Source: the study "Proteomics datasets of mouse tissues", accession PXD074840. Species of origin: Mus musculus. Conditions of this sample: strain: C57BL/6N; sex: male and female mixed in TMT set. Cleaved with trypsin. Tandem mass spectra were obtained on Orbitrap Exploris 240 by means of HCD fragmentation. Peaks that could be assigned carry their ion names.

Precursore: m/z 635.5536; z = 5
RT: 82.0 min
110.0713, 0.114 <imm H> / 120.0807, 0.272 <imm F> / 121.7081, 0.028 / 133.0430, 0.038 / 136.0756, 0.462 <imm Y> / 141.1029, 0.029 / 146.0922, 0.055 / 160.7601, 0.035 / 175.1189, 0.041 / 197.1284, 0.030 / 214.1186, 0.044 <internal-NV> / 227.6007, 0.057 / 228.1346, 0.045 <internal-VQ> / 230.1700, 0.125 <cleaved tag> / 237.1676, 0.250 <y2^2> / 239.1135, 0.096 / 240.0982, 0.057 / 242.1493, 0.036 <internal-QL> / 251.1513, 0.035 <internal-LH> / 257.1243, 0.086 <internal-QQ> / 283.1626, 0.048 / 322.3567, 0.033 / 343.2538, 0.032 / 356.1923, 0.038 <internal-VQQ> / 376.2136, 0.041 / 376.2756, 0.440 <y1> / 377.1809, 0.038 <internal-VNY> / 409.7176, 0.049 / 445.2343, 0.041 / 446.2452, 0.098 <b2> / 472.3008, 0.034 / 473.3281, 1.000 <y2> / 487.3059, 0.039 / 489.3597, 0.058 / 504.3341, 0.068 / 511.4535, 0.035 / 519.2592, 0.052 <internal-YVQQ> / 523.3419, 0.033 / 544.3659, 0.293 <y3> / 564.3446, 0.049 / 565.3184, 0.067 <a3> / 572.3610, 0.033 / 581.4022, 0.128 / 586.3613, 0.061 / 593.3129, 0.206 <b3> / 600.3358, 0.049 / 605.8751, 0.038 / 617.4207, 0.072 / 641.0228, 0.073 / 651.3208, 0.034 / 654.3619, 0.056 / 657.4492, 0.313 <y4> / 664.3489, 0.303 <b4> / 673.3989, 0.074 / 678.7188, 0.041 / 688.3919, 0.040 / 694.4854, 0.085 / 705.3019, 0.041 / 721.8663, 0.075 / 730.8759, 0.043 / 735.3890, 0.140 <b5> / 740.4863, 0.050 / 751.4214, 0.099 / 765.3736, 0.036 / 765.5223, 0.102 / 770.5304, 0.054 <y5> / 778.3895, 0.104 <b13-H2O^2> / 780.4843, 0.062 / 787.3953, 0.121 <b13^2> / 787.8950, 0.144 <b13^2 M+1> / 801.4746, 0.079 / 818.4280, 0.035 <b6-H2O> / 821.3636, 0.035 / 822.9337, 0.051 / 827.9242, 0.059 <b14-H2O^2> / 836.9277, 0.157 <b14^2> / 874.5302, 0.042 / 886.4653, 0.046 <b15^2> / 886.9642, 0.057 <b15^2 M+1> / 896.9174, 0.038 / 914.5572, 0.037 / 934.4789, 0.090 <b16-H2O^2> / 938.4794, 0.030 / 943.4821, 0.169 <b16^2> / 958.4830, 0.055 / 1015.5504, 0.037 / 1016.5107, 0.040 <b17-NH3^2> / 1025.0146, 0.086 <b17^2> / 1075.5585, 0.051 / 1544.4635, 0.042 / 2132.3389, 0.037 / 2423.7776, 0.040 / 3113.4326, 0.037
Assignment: [TMT6plex]-DTFAATASQLHSNVVNYVQQILAPK[TMT6plex]
Match probability: 0.99
Mass error: +0.9 ppm; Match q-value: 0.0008; Organism: Mus musculus